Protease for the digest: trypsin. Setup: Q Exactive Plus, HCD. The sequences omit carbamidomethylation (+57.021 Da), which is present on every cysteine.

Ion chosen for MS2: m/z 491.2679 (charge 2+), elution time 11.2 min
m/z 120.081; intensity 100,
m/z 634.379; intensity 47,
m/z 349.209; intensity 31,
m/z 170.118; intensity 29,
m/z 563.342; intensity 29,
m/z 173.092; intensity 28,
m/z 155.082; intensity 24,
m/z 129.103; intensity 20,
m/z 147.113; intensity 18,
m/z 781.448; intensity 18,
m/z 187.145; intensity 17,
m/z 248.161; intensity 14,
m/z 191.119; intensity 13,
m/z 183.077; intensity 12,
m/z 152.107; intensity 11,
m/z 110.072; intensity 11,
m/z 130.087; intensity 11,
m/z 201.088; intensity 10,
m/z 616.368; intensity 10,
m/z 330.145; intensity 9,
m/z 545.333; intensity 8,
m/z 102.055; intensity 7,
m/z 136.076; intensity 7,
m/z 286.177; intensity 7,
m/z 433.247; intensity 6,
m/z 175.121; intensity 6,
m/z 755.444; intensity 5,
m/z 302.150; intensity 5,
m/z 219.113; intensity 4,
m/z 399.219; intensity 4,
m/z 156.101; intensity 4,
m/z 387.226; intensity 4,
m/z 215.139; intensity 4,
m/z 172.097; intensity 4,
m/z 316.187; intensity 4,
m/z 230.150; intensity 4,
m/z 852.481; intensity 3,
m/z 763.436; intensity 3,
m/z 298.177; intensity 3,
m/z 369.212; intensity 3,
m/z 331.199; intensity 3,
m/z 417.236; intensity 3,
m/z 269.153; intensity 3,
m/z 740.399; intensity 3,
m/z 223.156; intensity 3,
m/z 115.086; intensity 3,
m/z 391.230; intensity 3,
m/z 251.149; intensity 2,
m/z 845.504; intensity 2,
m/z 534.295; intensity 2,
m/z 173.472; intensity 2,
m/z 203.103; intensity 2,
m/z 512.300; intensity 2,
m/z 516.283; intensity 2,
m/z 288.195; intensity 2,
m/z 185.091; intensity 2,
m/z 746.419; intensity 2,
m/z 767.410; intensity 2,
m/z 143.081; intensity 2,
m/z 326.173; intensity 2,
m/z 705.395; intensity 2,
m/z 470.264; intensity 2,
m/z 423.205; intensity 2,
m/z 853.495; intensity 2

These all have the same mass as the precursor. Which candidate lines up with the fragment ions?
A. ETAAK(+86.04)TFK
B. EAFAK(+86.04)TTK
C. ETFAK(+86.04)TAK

B (EAFAK(+86.04)TTK).

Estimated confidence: 90%
Fragment assignments: a1 102.055 | F immonium 120.081 | y1-H2O 129.103 | y1-NH3 130.087 | y1 147.113 | a2 173.092 | b2-H2O 183.077 | internal-TT-H2O 185.091 | internal-AF-CO 191.119 | b2 201.088 | internal-TT 203.103 | internal-AF 219.113 | y2-H2O 230.150 | y2 248.161 | internal-AK(+86.04) 286.177 | internal-K(+86.04)T-CO 288.195 | internal-K(+86.04)T-H2O 298.177 | internal-K(+86.04)T 316.187 | b3-H2O 330.145 | y3-H2O 331.199 | y3 349.209 | internal-AK(+86.04)T-H2O 369.212 | internal-AK(+86.04)T 387.226 | y6++ 391.230 | internal-K(+86.04)TT 417.236 | internal-FAK(+86.04) 433.247 | internal-FAK(+86.04)T 534.295 | y4-H2O 545.333 | y4 563.342 | y5-H2O 616.368 | y5 634.379 | y6-H2O 763.436 | y6 781.448 | y7 852.481